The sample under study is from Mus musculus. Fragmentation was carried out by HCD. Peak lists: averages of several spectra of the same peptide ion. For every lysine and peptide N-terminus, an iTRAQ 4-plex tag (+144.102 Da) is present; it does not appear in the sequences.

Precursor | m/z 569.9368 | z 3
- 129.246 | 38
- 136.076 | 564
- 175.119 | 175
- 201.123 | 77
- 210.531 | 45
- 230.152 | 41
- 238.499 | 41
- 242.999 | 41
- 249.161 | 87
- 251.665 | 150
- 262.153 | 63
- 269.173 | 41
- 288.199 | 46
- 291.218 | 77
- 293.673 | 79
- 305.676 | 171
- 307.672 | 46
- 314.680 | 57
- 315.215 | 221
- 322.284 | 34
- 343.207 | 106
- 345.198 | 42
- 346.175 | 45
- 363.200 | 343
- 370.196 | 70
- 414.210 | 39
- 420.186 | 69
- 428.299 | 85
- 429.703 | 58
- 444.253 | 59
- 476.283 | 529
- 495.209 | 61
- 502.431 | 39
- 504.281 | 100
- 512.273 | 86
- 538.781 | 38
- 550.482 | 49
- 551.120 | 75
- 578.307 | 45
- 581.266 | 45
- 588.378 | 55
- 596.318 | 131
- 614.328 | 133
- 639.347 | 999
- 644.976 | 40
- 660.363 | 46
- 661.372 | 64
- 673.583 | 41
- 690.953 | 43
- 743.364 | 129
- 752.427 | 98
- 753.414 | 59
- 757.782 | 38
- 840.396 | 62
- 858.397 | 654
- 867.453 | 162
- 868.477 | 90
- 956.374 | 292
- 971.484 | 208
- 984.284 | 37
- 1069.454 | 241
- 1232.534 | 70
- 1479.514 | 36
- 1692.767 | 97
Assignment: ELGS(+79.97)TEDIYITSR, probability 70% / ELGST(+79.97)EDIYITSR, probability 30%
The peaks do not settle the modification site.
Protein match: Disheveled-associated activator of morphogenesis 2 (Daam2, Q80U19)
Organism: Mus musculus
Assignments (first sequence): 136.076 = imm. Y, 175.119 = y1, 262.153 = y2, 346.175 = y3-NH3, 363.200 = y3, 444.253 = b3, 476.283 = y4, 614.328 = b5-H3PO4, 639.347 = y5, 743.364 = b6-H3PO4, 752.427 = y6, 858.397 = b7-H3PO4, 867.453 = y7, 956.374 = b7, 971.484 = b8-H3PO4, 1069.454 = b8, 1232.534 = b9